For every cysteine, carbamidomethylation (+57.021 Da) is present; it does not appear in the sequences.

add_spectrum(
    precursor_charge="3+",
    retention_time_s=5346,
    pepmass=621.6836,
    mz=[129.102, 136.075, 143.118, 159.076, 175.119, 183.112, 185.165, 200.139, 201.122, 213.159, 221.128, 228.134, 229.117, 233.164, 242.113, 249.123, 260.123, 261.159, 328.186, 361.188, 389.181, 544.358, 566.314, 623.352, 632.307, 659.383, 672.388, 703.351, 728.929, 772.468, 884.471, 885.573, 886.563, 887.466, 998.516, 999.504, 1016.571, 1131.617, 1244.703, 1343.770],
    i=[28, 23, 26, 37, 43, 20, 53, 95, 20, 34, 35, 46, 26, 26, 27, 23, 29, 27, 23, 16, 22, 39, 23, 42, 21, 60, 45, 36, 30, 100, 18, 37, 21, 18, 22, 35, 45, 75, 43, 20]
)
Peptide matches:
#1 TGTFIVIDMILDQIKR - 99%
Modifications: none
Chemical formula: C84H143N21O24S
Mass error: -2.5 ppm
Explained intensity: 68%
Observed mass: 1862.029 Da
Order taken from the database: T1-G2, D8-I10, Q13-K15
Fragment matches: [(159.076, "b2"), (175.119, "y1"), (185.165, "IV-CO internal"), (200.139, "y3-NH3 2+"), (201.122, "ID-CO internal"), (213.159, "IV internal"), (221.128, "TF-CO internal"), (229.117, "ID internal"), (233.164, "FI-CO internal"), (242.113, "b3-H2O"), (249.123, "TF internal"), (260.123, "b3"), (261.159, "FI internal"), (328.186, "VID internal"), (389.181, "b4-H2O"), (544.358, "y4"), (566.314, "y9 2+"), (659.383, "y5"), (672.388, "y11 2+"), (728.929, "y12 2+"), (772.468, "y6"), (1131.617, "y9"), (1244.703, "y10"), (1343.770, "y11")]

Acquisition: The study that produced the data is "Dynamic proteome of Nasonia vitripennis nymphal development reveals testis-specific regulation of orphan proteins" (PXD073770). Sample from Nasonia vitripennis. Protease: trypsin. The mass spectrometer was Q Exactive HF.